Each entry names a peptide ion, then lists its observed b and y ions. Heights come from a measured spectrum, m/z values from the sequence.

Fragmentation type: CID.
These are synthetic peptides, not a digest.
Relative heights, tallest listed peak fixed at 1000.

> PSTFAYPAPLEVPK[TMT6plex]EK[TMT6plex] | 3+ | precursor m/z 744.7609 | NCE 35
<pre>
376.276;40 = y1
433.208;10 = b4
480.318;30 = y4 2+
504.245;40 = b5
505.318;20 = y2
529.852;30 = y5 2+
594.374;10 = y6 2+
650.916;10 = y7 2+
667.309;190 = b6
699.442;180 = y8 2+
734.961;20 = y9 2+
764.361;10 = b7
783.487;1000 = y10 2+
835.398;30 = b8
864.482;20 = b14 2+
865.019;420 = y11 2+
900.537;170 = y12 2+
929.003;10 = b15 2+
959.629;40 = y4
974.071;70 = y13 2+
1024.595;30 = y14 2+
1058.697;10 = y5
1068.111;10 = y15 2+
</pre>

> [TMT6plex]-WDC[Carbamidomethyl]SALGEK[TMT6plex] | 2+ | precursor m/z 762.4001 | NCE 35
<pre>
376.276;870 = y1
416.250;360 = b1
417.250;50 = y6 2+
505.318;120 = y2
531.276;120 = b2
554.779;40 = y8 2+
562.340;1000 = y3
675.424;550 = y4
691.307;310 = b3
746.461;610 = y5
778.339;280 = b4
833.493;600 = y6
849.376;690 = b5
962.460;680 = b6
993.524;40 = y7
1019.482;250 = b7
1108.551;810 = y8
1148.524;660 = b8
</pre>

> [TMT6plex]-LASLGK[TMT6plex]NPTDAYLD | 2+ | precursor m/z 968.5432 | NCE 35
<pre>
343.254;20 = b1
414.291;30 = b2
501.323;30 = b3
571.869;60 = b7 2+
614.407;30 = b4
620.395;10 = b8 2+
633.332;10 = y9 2+
661.843;20 = y10 2+
670.919;50 = b9 2+
671.429;20 = b5
697.304;10 = y6
718.385;30 = y11 2+
728.432;1000 = b10 2+
763.951;280 = b11 2+
794.357;30 = y7
797.420;30 = y13 2+
845.482;490 = b12 2+
902.024;490 = b13 2+
908.400;50 = y8
1028.687;20 = b6
1142.730;50 = b7
1265.657;10 = y9
1322.679;30 = y10
1522.795;20 = y12
1593.832;20 = y13
1689.958;10 = b12
</pre>

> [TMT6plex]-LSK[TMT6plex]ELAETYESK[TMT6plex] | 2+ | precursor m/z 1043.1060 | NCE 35
<pre>
343.254;110 = b1
376.276;190 = y1
430.286;60 = b2
463.308;800 = y2
550.858;40 = b6 2+
585.316;20 = y8 2+
592.350;290 = y3
615.379;110 = b7 2+
665.903;90 = b8 2+
747.434;60 = b9 2+
755.414;420 = y4
787.544;310 = b3
811.956;270 = b10 2+
828.466;200 = y10 2+
855.472;160 = b11 2+
856.461;950 = y5
871.982;620 = y11 2+
916.587;960 = b4
985.504;530 = y6
1029.671;400 = b5
1056.541;520 = y7
1100.708;520 = b6
1169.625;690 = y8
1229.751;950 = b7
1298.668;460 = y9
1330.798;370 = b8
1493.862;250 = b9
1622.904;1000 = b10
1655.926;90 = y10
1709.936;260 = b11
1742.958;230 = y11
</pre>

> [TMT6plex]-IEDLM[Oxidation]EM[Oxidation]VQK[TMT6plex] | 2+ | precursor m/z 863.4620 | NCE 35
<pre>
343.254;120 = b1
376.276;220 = y1
472.297;190 = b2
504.334;170 = y2
587.324;1000 = b3
603.403;90 = y3
700.408;170 = b4
750.438;130 = y4
847.443;60 = b5
879.481;50 = y5
976.486;140 = b6
1026.516;50 = y6
1123.521;60 = b7
1139.600;360 = y7
1222.590;90 = b8
1254.627;110 = y8
1350.648;110 = b9
1383.670;90 = y9
</pre>

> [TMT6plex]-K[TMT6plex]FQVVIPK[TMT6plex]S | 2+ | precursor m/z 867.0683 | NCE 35
<pre>
386.760;30 = y5 2+
463.308;30 = y2
481.315;60 = b4 2+
530.850;130 = b5 2+
560.361;1000 = y3
587.428;310 = b1
635.918;10 = b7 2+
673.445;220 = y4
734.497;120 = b2
772.513;120 = y5
814.547;600 = b8 2+
961.624;250 = b4
999.640;50 = y7
1060.692;590 = b5
1146.708;150 = y8
1173.776;970 = b6
</pre>